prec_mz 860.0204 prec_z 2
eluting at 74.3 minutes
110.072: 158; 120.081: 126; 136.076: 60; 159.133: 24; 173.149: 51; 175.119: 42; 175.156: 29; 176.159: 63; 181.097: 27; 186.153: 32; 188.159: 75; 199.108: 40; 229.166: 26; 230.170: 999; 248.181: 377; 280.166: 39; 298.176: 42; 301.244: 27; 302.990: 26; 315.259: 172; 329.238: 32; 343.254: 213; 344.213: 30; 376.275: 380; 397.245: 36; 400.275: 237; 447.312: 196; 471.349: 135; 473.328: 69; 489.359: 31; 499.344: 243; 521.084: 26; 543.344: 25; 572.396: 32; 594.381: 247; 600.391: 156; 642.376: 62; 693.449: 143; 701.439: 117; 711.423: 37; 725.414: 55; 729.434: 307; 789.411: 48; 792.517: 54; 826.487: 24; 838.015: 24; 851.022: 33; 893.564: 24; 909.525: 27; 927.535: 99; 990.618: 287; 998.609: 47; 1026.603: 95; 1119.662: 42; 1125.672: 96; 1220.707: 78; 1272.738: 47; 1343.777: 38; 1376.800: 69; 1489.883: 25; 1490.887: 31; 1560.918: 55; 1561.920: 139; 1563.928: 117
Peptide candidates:
1. [TMT6plex]-LGVTEPTVVFAK[TMT6plex] (0.99)
Mods: a TMT 6/10/11-plex tag on the N-terminus and a TMT 6/10/11-plex tag on K12
Chemical formula: C75[13C]8H137N15[15N]2O21
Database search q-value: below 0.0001
Source protein: Obscurin (OBSCN, A0A9L0SKN7)
Neutral mass: 1718.026 Da
Peak annotations: 120.081 is imm. F; 181.097 is int. PT-H2O; 199.108 is int. PT; 230.170 is whole tag; 280.166 is int. PTV-H2O; 298.176 is int. PTV; 315.259 is a1; 343.254 is b1; 376.275 is y1; 397.245 is int. PTVV; 400.275 is b2; 447.312 is y2; 471.349 is a3; 499.344 is b3; 572.396 is a4; 594.381 is y3; 600.391 is b4; 693.449 is y4; 701.439 is a5; 711.423 is b5-H2O; 729.434 is b5; 792.517 is y5; 826.487 is b6; 851.022 is prec-H2O^2; 893.564 is y6; 909.525 is b7-H2O; 927.535 is b7; 990.618 is y7; 998.609 is a8; 1026.603 is b8; 1119.662 is y8; 1125.672 is b9; 1220.707 is y9; 1272.738 is b10; 1343.777 is b11; 1376.800 is y11

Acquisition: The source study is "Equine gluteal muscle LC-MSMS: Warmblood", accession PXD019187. The sample is from Equus caballus. Sample conditions: strain: Warmblood; material: gluteus medius muscle; mixed groups: myofibrillar myopathy and control horses in one TMT10 set; extract: RIPA buffer protein extract, tryptic peptides. Cleavage enzyme: trypsin. Measured on Q Exactive HF.